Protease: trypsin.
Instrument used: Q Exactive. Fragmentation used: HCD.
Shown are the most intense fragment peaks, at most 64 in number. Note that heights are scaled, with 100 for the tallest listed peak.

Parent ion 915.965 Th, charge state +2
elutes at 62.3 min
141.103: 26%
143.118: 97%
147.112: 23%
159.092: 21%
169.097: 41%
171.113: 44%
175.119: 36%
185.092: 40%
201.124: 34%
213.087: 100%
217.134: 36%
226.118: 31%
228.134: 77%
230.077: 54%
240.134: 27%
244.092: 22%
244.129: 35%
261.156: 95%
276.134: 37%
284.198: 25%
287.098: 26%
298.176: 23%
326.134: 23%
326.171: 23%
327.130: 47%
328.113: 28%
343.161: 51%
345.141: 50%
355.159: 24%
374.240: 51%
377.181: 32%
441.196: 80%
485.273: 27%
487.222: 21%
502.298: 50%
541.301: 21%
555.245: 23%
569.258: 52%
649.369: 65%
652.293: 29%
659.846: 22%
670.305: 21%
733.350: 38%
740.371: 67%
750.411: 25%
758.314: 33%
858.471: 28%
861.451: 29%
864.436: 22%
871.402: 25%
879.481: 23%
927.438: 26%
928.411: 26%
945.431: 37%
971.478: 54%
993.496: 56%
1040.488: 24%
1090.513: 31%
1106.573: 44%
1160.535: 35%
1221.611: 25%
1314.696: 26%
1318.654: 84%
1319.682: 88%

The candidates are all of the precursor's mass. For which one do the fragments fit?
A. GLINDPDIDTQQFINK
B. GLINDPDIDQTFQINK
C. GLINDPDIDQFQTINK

The peptide is GLINDPDIDQTFQINK (B). b and y ion matches: 11 for A, 13 for B and 11 for C.

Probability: 0.99
Interpreted peaks: 143.118 a2, 147.112 y1, 171.113 b2, 244.129 y2-NH3, 261.156 y2, 284.198 b3, 326.171 internal PDI, 327.130 internal NDP, 328.113 internal DPD, 343.161 internal IND, 345.141 internal DQT, 374.240 y3, 377.181 internal QTF, 441.196 internal DPDI, 485.273 y4-NH3, 502.298 y4, 569.258 internal PDIDQ, 649.369 y5, 659.846 y11²⁺, 670.305 internal PDIDQT, 750.411 y6, 861.451 y7-NH3, 993.496 y8, 1106.573 y9, 1221.611 y10, 1318.654 y11